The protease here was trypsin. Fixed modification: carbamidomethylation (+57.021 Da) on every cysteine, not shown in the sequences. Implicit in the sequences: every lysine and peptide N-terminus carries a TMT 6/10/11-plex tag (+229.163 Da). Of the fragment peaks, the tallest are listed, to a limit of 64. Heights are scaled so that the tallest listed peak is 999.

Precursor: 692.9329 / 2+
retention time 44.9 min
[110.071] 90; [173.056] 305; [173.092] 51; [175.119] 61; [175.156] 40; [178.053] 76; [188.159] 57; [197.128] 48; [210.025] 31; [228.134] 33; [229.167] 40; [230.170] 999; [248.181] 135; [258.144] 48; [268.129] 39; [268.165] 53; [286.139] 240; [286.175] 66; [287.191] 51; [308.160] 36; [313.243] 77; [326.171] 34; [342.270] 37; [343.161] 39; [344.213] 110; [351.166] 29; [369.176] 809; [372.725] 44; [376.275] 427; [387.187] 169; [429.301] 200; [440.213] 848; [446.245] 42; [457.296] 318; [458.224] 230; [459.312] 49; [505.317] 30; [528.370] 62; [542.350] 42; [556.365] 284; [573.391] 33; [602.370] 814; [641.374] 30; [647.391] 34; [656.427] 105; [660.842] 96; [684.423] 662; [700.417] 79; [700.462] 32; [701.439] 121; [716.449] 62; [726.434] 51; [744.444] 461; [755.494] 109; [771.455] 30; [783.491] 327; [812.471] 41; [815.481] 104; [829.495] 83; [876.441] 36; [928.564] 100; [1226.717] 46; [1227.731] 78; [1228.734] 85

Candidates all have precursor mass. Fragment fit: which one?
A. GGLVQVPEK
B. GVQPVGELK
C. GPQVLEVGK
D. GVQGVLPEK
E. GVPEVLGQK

A, namely GGLVQVPEK.

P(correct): 99%
Marked peaks:
intact tag: 230.17
y3: 602.37
b5: 684.42
y1: 376.28
b6: 783.49
b3: 457.30
b4: 556.37
a3: 429.30
y4: 701.44
b2: 344.21
a6: 755.49
a5: 656.43
y6: 928.56
y5: 829.50
a4: 528.37
b1: 287.19
y5-NH3: 812.47
VPE-H2O internal: 308.16
VPE internal: 326.17
y2: 505.32